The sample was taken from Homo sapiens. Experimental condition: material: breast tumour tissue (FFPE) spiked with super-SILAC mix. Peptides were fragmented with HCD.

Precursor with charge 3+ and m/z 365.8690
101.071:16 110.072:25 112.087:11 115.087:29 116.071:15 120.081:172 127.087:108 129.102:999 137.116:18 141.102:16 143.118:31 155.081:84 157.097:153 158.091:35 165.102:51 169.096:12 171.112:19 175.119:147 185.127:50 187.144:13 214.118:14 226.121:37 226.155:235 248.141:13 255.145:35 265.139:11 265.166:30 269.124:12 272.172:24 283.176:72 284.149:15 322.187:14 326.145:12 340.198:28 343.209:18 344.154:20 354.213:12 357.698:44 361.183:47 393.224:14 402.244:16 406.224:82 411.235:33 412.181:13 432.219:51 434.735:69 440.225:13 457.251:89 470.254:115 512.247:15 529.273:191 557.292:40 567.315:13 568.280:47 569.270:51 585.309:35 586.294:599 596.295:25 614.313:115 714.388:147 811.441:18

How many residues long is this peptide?
The peptide is 12 residues long.

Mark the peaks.
175.119: y1; 361.183: y3; 432.219: y4; 529.273: y5; 265.139: y5++; 586.294: y6; 714.388: y7; 357.698: y7++; 811.441: y8; 406.224: y8++; 434.735: y9++; 470.254: y10++; 157.097: b2; 158.091: y1-NH3; 344.154: y3-NH3; 512.247: y5-NH3; 568.280: y6-H2O; 569.270: y6-NH3; 129.102: a2; 127.087: int. GP-CO; 141.102: int. PA-CO; 143.118: int. VA-CO; 155.081: int. GP; 169.096: int. PA; 171.112: int. VA; 226.121: int. AGP; 226.155: int. PK; 283.176: int. GPK; 340.198: int. GPKG; 354.213: int. AGPK; 112.087: imm R-NH3

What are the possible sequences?
* GVAGPKGPAGER, near certain, 99%

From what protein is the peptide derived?
Collagen alpha-1(I) chain (COL1A1, P02452), residues 500 to 511.

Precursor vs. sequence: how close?
Calculation gives m/z 365.8684, hence an error of +1.7 ppm.

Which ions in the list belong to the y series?
y1, y3, y4, y5, y6, y7, y8, y9 and y10.

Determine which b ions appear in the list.
b2.